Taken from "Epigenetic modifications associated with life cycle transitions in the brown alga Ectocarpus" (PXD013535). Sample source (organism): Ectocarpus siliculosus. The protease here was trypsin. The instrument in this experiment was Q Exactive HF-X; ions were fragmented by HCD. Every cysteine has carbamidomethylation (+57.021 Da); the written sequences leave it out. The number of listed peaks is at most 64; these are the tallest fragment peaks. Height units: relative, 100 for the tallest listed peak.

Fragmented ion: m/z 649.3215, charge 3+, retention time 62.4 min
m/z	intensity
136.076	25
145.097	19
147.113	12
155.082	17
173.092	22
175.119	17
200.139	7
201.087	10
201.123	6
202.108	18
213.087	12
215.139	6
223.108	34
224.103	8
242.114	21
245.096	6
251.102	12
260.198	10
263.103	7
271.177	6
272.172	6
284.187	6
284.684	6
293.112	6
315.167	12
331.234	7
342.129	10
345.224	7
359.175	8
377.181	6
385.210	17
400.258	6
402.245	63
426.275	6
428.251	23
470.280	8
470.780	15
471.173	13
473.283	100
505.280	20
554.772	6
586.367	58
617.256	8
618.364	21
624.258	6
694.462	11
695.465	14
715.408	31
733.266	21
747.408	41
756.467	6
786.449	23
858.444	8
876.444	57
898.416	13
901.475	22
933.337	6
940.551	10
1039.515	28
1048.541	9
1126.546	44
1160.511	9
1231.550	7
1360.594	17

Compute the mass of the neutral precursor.
Neutral mass = 3 × (m/z − 1.00728) = 1944.943 Da.

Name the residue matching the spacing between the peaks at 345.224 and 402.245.
Between the peaks lies a gap of 57.021, matching glycine (G), for which the residue mass is 57.021.

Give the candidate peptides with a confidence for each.
AKDIPDEEFDAEIAGGIR
Match confidence: near certain

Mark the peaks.
m/z 173.092: int AE-CO
m/z 175.119: y1
m/z 200.139: b2
m/z 201.087: int AE
m/z 213.087: int PD
m/z 263.103: int FD
m/z 271.177: y2-NH3
m/z 315.167: b3
m/z 342.129: int PDE
m/z 345.224: y3
m/z 385.210: y8-NH3++
m/z 400.258: a4
m/z 402.245: y4
m/z 428.251: b4
m/z 471.173: int PDEE
m/z 473.283: y5
m/z 586.367: y6
m/z 715.408: y7
m/z 733.266: int PDEEFD
m/z 786.449: y8
m/z 898.416: b8
m/z 901.475: y9
m/z 1048.541: y10
m/z 1160.511: b10
m/z 1231.550: b11
m/z 1360.594: b12

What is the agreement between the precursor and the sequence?
Expected m/z 649.3216; deviation -0.1 ppm.

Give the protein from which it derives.
Metacaspase (Esi_0024_0077, D8LJ59), residues 52 to 69.

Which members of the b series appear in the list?
b2, b3, b4, b8, b10, b11 and b12.

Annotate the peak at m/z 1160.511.
m/z 1160.511 is identified as b10, representing the first 10 residues (AKDIPDEEFD), charge 1+.